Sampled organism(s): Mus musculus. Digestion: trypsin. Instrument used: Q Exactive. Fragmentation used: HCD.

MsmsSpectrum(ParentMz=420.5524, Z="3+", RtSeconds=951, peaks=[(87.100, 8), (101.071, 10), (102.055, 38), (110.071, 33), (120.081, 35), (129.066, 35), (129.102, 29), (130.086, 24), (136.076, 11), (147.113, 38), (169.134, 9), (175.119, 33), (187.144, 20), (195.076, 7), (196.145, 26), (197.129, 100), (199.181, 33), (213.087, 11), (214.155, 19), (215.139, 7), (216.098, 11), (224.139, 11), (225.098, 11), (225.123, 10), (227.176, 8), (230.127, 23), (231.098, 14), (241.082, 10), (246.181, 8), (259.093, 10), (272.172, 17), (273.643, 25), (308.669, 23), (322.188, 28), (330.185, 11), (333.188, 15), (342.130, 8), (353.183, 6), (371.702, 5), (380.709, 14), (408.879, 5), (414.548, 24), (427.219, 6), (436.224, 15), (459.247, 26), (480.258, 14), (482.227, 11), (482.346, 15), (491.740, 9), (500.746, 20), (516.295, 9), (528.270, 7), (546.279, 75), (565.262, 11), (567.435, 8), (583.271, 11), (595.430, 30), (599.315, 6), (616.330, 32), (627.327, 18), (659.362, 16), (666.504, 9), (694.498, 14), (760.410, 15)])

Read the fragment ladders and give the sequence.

The uncharged mass of the precursor at m/z 420.5524 (3+) is 1258.635 Da.

y ions in order from the C-terminus, measured from water plus a proton (19.018):
y1 175.119: +156.101 = R
y2 322.188: +147.069 = F
y3 459.247: +137.059 = H
y4 546.279: +87.032 = S
y5 659.362: +113.083 = L/I
y6 760.410: +101.048 = T
From the end of the y ladder to the whole peptide (MH+): 499.23 = a gap of unknown composition

The steps fix <499.23>TLSHFR, where a mass stands for residues that they leave open. Any L could be I.

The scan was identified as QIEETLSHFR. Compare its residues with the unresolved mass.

- QIEE: calculated 499.228, observed 499.23
The peptide's calculated mass is 1258.631 Da.

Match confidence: very high
Fragment annotation: {"y1": 175.119, "y2": 322.188, "y3": 459.247, "y3++": 230.127, "y4": 546.279, "y4++": 273.643, "y5": 659.362, "y5++": 330.185, "y6": 760.410, "y6++": 380.709, "y4-H2O": 528.270, "y6-H2O++": 371.702, "y7-H2O++": 436.224, "y8-H2O++": 500.746, "b2-H2O": 224.139, "b2-NH3": 225.123, "b3-H2O": 353.183, "b4-H2O": 482.227, "b5-H2O": 583.271, "a1": 101.071, "a2": 214.155, "precursor-H2O+++": 414.548, "int TL-CO": 187.144, "int TL-H2O": 197.129, "int ET-H2O": 213.087, "int TL": 215.139, "int SH": 225.098, "int ET": 231.098, "int EE-H2O": 241.082, "int EE": 259.093, "imm(E)": 102.055, "imm(H)": 110.071, "imm(F)": 120.081}